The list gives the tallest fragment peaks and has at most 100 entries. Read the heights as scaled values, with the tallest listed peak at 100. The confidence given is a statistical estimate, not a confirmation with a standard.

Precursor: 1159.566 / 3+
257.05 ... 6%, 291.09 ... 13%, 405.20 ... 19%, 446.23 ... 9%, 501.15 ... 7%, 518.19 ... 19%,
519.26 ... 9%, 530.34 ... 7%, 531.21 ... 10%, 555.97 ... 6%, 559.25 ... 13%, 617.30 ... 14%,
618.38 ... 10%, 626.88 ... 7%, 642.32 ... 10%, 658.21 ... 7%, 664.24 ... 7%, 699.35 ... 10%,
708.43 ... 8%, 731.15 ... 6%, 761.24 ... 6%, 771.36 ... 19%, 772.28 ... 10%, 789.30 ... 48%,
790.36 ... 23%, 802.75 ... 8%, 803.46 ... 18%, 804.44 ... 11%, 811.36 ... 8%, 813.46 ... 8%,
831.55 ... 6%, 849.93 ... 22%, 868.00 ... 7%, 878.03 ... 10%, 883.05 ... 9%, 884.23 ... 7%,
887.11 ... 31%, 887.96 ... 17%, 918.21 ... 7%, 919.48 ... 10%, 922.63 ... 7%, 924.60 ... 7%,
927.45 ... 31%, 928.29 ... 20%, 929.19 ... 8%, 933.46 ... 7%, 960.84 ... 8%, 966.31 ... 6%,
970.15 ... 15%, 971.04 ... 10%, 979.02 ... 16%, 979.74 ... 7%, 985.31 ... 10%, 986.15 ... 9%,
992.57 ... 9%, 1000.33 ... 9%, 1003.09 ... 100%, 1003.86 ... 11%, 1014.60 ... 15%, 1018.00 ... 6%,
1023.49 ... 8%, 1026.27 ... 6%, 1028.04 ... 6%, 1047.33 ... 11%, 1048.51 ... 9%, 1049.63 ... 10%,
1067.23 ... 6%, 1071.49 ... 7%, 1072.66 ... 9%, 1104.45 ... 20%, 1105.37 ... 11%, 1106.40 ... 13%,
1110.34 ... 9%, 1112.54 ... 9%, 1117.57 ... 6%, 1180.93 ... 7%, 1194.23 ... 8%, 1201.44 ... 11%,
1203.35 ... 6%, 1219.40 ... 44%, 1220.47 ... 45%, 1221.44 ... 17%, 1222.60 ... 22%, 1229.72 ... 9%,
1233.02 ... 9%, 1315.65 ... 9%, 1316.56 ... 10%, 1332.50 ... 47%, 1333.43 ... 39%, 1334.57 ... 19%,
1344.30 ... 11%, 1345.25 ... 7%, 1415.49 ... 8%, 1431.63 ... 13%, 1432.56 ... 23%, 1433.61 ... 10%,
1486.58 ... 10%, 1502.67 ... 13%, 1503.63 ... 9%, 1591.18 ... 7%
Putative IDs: {"LGAFGLTEPNAGTDAAGQTTTAVLDGDEWVLNGSK": "99%"}
Molecular formula: C150H234N40O55
Calculated mass: 3475.6743 Da
Share of listed intensity explained: 44%
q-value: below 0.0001
Protein: Acyl-CoA dehydrogenase, C-terminal domain protein (HMPREF0389_00744, D6GPX1)
Protein positions: 120-154
Order not shown by the fragments: L1-G5, T7-E8, P9-N10, G12-D14, G17-T19, D27-E28, G33-K35
Annotation: 291.09 [y3]; 405.20 [y4]; 446.23 [b5]; 501.15 [y5-NH3]; 518.19 [y5]; 531.21 [a6]; 559.25 [b6]; 617.30 [y6]; 642.32 [b7-H2O]; 771.36 [b8-H2O]; 789.30 [b8]; 790.36 [b8 iso1]; 803.46 [y7]; 804.44 [y7 iso1]; 878.03 [b19-H2O^2+]; 887.11 [b19^2+]; 979.02 [b21-H2O^2+]; 1000.33 [b10]; 1014.60 [b22-H2O^2+]; 1023.49 [b22^2+]; 1047.33 [y9]; 1048.51 [y9 iso1]; 1067.23 [y21^2+]; 1071.49 [b11]; 1104.45 [y10]; 1105.37 [y10 iso1]; 1201.44 [y11-H2O]; 1203.35 [y24^2+]; 1219.40 [y11]; 1316.56 [a14]; 1332.50 [y12]; 1333.43 [y12 iso1]; 1415.49 [b15]; 1431.63 [y13]; 1486.58 [b16]; 1502.67 [y14]; 1503.63 [y14 iso1]

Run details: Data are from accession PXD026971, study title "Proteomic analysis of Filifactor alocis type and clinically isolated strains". The analysed material came from Filifactor alocis. Sample conditions: material: cells; medium: fastidious anaerobe agar; time: 3 days; extract: tryptic digest (PreOmics iST). Protease: trypsin. Tandem mass spectra were obtained on Orbitrap Fusion by means of HCD fragmentation. The fragment scans are low resolution (about ±0.5 m/z).